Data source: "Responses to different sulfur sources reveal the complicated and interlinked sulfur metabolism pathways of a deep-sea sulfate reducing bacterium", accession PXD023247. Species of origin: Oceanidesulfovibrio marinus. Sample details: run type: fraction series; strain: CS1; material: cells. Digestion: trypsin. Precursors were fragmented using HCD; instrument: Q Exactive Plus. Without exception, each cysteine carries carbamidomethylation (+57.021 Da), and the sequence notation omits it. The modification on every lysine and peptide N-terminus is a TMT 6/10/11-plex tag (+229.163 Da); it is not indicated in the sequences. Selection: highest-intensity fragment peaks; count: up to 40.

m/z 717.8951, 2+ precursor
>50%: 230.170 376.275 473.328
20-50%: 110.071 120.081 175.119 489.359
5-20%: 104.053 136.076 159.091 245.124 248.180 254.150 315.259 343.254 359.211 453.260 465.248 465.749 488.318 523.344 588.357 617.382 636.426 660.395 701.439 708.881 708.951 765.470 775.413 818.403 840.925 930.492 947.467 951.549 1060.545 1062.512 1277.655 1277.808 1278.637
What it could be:
1. EQLW[+31.9898]ELLSR: highly likely
Mods: dioxidation on W4
Explained intensity: 31%
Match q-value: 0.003
Protein match: PTS sugar transporter subunit IIA (DQK91_20895, A0A6P1ZDZ3)
Position in protein: 140-148
Neutral mass: 1433.776 Da
Peak labels:
230.170	whole tag
175.119	y1
947.467	b5
359.211	b1
1060.545	b6
488.318	y4
465.749	y7-H2O(2+)
818.403	y6-NH3
159.091	imm W
708.881	prec-H2O(2+)
245.124	y2-NH3